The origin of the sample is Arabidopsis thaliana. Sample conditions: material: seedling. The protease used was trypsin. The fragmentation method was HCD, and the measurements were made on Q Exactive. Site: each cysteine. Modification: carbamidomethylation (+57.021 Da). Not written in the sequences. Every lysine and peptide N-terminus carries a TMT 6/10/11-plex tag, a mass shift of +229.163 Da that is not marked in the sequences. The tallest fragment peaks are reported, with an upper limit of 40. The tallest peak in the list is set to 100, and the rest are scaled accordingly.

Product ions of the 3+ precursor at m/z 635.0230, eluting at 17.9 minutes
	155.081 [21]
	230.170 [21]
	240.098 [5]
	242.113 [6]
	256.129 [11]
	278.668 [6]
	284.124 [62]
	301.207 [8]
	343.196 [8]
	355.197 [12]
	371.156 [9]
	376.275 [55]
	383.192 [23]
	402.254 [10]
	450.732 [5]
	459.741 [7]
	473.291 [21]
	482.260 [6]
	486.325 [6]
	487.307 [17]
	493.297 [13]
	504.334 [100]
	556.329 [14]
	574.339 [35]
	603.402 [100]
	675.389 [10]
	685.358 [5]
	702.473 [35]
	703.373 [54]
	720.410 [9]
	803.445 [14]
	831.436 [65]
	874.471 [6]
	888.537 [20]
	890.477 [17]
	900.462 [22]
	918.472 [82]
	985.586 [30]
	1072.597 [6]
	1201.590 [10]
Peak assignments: y1 +K 376.275 | y2 +Q 504.334 | y3 +V 603.402 | y4 +V 702.473 | y6 +GE 888.537 | y7 +P 985.586 | y7++ 493.297 | b1 +A 301.207 | b2 +T 402.254 | b3 +A 473.291 | b4 +T 574.339 | b6 +EQ 831.436 | b7 +S 918.472 | b10 +PGE 1201.590 | y2-H2O 486.325 | y2-NH3 487.307 | b4-H2O 556.329 | b7-H2O 900.462 | a6 803.445 | a7 890.477 | internal PG 155.081 | internal SPG 242.113 | internal PGE 284.124 | internal SPGE 371.156 | internal PGEV 383.192 | internal PGEVV 482.260 | tag ion 230.170
Potential peptides: {"ATATEQSPGEVVQK": "very strong"}
PTMs: only the fixed ones; Elemental formula: C76[13C]8H141N19[15N]2O28; Error: +0.4 ppm; Share of listed intensity explained: 85%; Cleavages seen: 11 of 13; Precursor neutral mass: 1902.047 Da; Termini: one end was not made by the enzyme